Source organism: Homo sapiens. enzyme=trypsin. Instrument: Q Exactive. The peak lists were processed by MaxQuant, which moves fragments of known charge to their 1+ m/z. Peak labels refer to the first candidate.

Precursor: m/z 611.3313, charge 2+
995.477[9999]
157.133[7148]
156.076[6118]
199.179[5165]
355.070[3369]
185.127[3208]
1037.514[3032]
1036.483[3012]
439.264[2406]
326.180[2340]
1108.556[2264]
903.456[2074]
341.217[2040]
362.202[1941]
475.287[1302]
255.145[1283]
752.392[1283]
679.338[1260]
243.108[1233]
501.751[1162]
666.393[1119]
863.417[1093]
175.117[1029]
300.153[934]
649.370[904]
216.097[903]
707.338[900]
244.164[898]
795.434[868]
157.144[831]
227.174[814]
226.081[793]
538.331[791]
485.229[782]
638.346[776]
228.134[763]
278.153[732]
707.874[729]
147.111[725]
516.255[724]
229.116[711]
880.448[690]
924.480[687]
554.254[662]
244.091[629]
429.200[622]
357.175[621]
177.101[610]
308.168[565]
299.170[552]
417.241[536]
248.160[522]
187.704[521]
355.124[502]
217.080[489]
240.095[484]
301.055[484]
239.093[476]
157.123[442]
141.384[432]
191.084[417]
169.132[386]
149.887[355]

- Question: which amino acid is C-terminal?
  Histidine (H).

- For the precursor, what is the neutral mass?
  The calculation (m/z − 1.00728) × 2 returns 1220.648 Da.

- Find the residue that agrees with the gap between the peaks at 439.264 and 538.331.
  Observed difference: 99.067. Matching residue: valine (V). Residue mass: 99.068.

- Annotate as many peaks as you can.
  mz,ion
156.08,y(1)
157.13,a(2)
185.13,b(2)
255.15,y(2)
299.17,b(3)
308.17,y(3)-H2O
326.18,y(3)
341.22,int QVI
357.18,int EQV
439.26,y(4)
538.33,y(5)
649.37,y(6)-NH3
666.39,y(6)
795.43,y(7)

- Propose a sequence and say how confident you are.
  ALNQEQVIAVH
Certainty: confident

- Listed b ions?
  b2 and b3.

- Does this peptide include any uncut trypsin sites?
  The peptide contains none.

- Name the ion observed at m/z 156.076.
  m/z 156.076 is due to y(1), that is, the last residue (H), charge 1+.